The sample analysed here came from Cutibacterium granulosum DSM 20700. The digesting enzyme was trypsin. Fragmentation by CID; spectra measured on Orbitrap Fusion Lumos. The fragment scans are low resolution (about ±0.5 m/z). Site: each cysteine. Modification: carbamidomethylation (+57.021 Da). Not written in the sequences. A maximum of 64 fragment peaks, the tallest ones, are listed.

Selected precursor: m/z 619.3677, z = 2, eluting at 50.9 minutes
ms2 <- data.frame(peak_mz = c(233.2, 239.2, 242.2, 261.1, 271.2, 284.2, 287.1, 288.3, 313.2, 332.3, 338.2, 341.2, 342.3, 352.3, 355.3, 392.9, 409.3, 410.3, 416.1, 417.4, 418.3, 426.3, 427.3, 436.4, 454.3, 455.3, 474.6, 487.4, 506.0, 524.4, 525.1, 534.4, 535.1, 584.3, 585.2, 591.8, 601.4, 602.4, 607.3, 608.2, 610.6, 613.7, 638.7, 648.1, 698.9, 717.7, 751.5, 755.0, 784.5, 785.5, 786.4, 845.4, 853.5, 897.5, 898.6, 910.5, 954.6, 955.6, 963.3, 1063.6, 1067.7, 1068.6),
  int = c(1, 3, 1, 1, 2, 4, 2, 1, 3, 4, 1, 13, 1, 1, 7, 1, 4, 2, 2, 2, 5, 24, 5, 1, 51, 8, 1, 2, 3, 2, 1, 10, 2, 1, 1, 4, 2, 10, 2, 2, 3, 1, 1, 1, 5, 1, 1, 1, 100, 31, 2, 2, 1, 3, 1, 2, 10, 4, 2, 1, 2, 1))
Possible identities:
* AVLGLPAEAQLR | secure, 99%
Chemical formula: C55H96N16O16
Precursor error: +1.5 ppm
Protein match: PRC-barrel domain-containing protein (H641_04809, U1GJB6)
Residues: 221-232
Neutral mass: 1236.721 Da
Residues whose order the peaks leave open: A1-V2, P6-E8, A9-R12
Fragment annotation: 487.4: y4 | 784.5: y7 | 897.5: y8 | 954.6: y9 | 534.4: y10++ | 284.2: b3 | 341.2: b4 | 454.3: b5 | 271.2: y2-NH3 | 313.2: a4 | 426.3: a5 | 610.6: precursor-H2O++ | 455.3: b5 isotope | 785.5: y7 isotope | 898.6: y8 isotope | 955.6: y9 isotope